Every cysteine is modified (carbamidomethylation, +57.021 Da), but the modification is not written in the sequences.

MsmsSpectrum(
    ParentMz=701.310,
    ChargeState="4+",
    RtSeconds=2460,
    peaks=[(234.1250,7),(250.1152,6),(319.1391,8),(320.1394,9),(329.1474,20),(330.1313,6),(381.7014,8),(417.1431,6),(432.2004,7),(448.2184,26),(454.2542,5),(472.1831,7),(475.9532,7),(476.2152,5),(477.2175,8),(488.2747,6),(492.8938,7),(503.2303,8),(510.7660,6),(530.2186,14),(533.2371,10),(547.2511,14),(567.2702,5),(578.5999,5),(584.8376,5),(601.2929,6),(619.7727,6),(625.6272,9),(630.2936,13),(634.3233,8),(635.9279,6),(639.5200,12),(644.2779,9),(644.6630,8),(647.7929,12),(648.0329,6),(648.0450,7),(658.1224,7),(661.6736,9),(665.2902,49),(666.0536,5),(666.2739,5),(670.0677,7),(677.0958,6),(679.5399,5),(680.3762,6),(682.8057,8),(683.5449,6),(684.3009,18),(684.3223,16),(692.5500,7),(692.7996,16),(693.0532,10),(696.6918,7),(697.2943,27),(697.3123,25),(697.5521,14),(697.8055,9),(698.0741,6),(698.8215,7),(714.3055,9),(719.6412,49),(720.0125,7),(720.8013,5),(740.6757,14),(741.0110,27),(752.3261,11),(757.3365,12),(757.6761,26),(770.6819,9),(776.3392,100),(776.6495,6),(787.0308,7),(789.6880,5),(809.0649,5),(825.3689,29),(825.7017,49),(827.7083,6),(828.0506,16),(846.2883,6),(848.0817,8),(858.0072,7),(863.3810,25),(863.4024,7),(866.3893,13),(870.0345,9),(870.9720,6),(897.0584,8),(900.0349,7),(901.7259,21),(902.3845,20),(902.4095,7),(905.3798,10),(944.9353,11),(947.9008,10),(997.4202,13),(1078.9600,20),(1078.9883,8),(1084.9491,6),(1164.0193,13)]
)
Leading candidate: VDNFGIYVDNYH[Oxidation]CDVNDKVSCPR (0.15) / VDNFGIYVDNYHCDVNDKVSCP[Oxidation]R (0.15)
Too few site-determining ions to place the modification firmly.
Neutral mass: 2801.211 Da
Fragment annotation (first sequence): 776.3392 = y19^3; 825.7017 = y20^3 iso1; 719.6412 = y17^3; 665.2902 = y16^3; 825.3689 = y20^3; 448.2184 = a4; 757.6761 = y18^3 iso1; 863.3810 = y21^3; 901.7259 = y22^3; 1078.9600 = y17^2; 329.1474 = b3; 1164.0193 = y19^2; 997.4202 = y16^2; 647.7929 = y21^4; 757.3365 = y18^3; 947.9008 = y15^2; 533.2371 = b5; 905.3798 = b15-H2O^2; 319.1391 = int NFG; 648.0450 = y21^4 iso1; 432.2004 = y3; 476.2152 = b4

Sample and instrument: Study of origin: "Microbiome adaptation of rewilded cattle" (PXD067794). The sample comes from Bos taurus. Sample conditions: material: feces; setting: rewilded free-ranging herd, forest and coastal foraging; extract: microbial cell protein, in-gel tryptic digest. Protease: trypsin. These spectra were measured on timsTOF Pro.